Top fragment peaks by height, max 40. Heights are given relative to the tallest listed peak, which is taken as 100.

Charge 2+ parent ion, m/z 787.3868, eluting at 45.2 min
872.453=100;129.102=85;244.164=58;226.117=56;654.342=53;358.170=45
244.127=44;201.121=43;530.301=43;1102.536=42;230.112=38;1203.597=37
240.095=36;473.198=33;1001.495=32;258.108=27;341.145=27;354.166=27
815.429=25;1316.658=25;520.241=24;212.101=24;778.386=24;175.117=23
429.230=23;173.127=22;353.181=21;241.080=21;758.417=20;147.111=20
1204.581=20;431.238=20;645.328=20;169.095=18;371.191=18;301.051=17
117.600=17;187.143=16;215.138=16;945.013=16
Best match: QELTTEGGLDVAGQR - firm
Monoisotopic mass: 1572.7744 Da | Precursor mass error: -9.7 ppm | Matched intensity: 50% | Bond coverage: 11 of 14 | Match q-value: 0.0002 | Source protein: Pyridoxine 5'-phosphate synthase (pdxJ, A0A0K2GIY9) | Observed mass: 1572.759 Da | Order not fixed by the main ion series: Q1-E2, A12-Q14
Assignments: 175.12 [y1], 187.14 [LT-CO internal], 215.14 [LT internal], 230.11 [a2], 240.10 [b2-H2O], 241.08 [b2-NH3], 258.11 [b2], 353.18 [b3-H2O], 354.17 [b3-NH3], 371.19 [b3], 431.24 [y4], 530.30 [y5], 645.33 [y6], 758.42 [y7], 778.39 [parent-H2O++], 815.43 [y8], 872.45 [y9], 1001.50 [y10], 1102.54 [y11], 1203.60 [y12], 1316.66 [y13]

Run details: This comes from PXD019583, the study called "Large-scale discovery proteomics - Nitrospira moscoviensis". The origin of the sample is Nitrospira moscoviensis. Sample details: run type: fraction series; strain: M-1; genome: NZ_CP011801.1; material: cells; medium: NOB mineral salts medium with nitrite; setting: membrane bioreactor, steady state; extract: soluble protein fraction, high pH reversed-phase fractionated; fraction: high pH fraction 2. Proteolysis was carried out with trypsin. The instrument was Q Exactive.